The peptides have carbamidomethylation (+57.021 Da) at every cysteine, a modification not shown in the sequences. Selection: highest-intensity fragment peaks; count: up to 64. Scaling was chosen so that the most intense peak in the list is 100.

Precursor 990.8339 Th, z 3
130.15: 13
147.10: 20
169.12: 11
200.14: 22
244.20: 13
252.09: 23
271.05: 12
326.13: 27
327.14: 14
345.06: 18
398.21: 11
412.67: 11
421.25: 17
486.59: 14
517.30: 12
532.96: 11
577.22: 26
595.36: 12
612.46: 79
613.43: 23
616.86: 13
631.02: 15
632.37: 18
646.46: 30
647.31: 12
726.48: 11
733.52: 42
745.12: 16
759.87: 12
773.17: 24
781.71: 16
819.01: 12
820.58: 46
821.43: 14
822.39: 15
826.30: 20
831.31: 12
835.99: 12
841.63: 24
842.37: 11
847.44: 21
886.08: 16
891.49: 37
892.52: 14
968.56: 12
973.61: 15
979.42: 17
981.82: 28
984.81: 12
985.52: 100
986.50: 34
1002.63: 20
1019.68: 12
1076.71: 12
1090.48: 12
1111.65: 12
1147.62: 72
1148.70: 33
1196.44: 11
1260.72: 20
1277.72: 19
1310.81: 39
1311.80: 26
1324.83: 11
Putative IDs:
* [Carbamyl]-RVEAITQGSPLDPATMIGAQASSEQLEK (about even, 60%)
Neutral mass: 2969.480 Da
Peaks accounted for:
130.15: 13 <y1-NH3>
147.10: 20 <y1>
169.12: 11 <unknown>
200.14: 22 <b1>
244.20: 13 <unknown>
252.09: 23 <unknown>
271.05: 12 <unknown>
326.13: 27 <unknown>
327.14: 14 <unknown>
345.06: 18 <unknown>
398.21: 11 <unknown>
412.67: 11 <unknown>
421.25: 17 <b7²⁺>
486.59: 14 <unknown>
517.30: 12 <y4>
532.96: 11 <unknown>
577.22: 26 <unknown>
595.36: 12 <b5-NH3>
612.46: 79 <b5>
613.43: 23 <b5 13C>
616.86: 13 <unknown>
631.02: 15 <y12²⁺>
632.37: 18 <unknown>
646.46: 30 <y5>
647.31: 12 <y5 13C>
726.48: 11 <unknown>
733.52: 42 <y6>
745.12: 16 <unknown>
759.87: 12 <unknown>
773.17: 24 <unknown>
781.71: 16 <unknown>
819.01: 12 <unknown>
820.58: 46 <y7>
821.43: 14 <y7 13C>
822.39: 15 <unknown>
826.30: 20 <unknown>
831.31: 12 <y16²⁺>
835.99: 12 <unknown>
841.63: 24 <b7>
842.37: 11 <unknown>
847.44: 21 <unknown>
886.08: 16 <unknown>
891.49: 37 <y8>
892.52: 14 <y8 13C>
968.56: 12 <b9-NH3>
973.61: 15 <unknown>
979.42: 17 <unknown>
981.82: 28 <unknown>
984.81: 12 <unknown>
985.52: 100 <b9>
986.50: 34 <b9 13C>
1002.63: 20 <y9-NH3>
1019.68: 12 <y9>
1076.71: 12 <unknown>
1090.48: 12 <y10>
1111.65: 12 <unknown>
1147.62: 72 <y11>
1148.70: 33 <y11 13C>
1196.44: 11 <unknown>
1260.72: 20 <y12>
1277.72: 19 <unknown>
1310.81: 39 <b12>
1311.80: 26 <b12 13C>
1324.83: 11 <unknown>

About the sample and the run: Source species: Methylorubrum extorquens PA1. Experimental condition: strain: PA1; material: bacterial cells; setting: in planta (Arabidopsis thaliana phyllosphere). The proteins underwent trypsin digestion. Recorded with HCD fragmentation (instrument: Orbitrap Fusion). MS2 resolution: low (0.5 m/z tolerance).